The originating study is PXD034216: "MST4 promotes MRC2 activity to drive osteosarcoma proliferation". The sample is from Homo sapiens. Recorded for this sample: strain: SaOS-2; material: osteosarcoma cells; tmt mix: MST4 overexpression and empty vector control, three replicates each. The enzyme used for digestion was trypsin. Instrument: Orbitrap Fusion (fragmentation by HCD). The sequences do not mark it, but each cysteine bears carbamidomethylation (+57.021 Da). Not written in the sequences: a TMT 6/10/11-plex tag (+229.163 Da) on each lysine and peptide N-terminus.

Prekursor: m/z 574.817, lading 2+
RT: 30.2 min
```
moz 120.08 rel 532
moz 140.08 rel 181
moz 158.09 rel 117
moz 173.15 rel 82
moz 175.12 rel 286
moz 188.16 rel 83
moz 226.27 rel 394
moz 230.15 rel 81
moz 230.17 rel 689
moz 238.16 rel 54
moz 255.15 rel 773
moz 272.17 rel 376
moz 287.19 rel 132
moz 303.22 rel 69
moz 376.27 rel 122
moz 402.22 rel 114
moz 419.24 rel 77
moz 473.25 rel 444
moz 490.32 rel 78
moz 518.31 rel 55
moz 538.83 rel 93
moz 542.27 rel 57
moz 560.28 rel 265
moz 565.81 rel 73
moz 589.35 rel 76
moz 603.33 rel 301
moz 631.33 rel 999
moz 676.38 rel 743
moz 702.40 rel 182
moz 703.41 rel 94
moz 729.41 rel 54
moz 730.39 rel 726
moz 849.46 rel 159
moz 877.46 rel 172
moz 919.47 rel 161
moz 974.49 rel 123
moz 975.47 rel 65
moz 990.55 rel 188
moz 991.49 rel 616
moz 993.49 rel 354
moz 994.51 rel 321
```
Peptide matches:
1) GADSAVFPR (prob. 0.99)
Modified residues: only the fixed ones
Molecular formula: C48[13C]4H82N13[15N]O15
Protein match: Phospholipid-transporting ATPase IG (ATP11C, Q8NB49)
Taxon: Homo sapiens
Observed mass: 1147.619 Da
Residues the ladder does not order: A2-D3
What each peak is: imm. F = 120.08, y1-NH3 = 158.09, y1 = 175.12, intact tag = 230.17, y2-NH3 = 255.15, y2 = 272.17, b1 = 287.19, y3-NH3 = 402.22, y3 = 419.24, b3 = 473.25, y4 = 518.31, b4-H2O = 542.27, b4 = 560.28, precursor-H2O²⁺ = 565.81, y5 = 589.35, a5 = 603.33, b5 = 631.33, y6 = 676.38, a6 = 702.40, b6 = 730.39, a7 = 849.46, b7 = 877.46